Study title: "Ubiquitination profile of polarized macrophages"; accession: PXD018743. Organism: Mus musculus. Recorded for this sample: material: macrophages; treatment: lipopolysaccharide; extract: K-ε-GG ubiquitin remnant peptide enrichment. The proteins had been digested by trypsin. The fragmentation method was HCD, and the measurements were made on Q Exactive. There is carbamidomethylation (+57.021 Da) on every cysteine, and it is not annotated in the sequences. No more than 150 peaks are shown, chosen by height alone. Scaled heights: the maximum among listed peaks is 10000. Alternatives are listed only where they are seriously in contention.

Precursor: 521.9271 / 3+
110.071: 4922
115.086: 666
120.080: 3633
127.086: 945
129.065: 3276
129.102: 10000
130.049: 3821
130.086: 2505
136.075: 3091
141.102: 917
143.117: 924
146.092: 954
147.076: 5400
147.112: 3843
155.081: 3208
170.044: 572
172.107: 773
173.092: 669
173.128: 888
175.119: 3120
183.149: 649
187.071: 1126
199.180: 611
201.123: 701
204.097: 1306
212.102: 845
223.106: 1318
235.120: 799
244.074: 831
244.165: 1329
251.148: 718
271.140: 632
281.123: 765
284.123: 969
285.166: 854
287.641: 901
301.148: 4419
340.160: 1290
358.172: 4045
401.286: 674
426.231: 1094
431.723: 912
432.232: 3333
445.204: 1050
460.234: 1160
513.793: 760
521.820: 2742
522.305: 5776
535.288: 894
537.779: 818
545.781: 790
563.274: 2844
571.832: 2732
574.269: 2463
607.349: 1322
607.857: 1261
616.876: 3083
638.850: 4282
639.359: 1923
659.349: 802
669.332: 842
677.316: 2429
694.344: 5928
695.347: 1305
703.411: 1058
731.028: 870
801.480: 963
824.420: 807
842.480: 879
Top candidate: RQFMNK[+114.0429]SLSGPGQ
Probability correct: 0.99
Modified residues: a diglycine remnant of ubiquitin on K6
Formula: C65H106N22O21S
Precursor mass error: -1.8 ppm
Bonds covered: 10 of 12
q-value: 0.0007
Organism: Mus musculus
Order taken from the database: R1-Q2, S7-L8
Labelled peaks: y1 (147.076), y2 (204.097), y3 (301.148), y4 (358.172), y5 (445.204), b2 (285.166), b3 (432.232), b4 (563.274), b5 (677.316), b6++ (460.234), y1-H2O (129.065), y1-NH3 (130.049), y2-NH3 (187.071), y3-NH3 (284.123), y4-H2O (340.160), GPG internal (212.102), immonium F (120.080)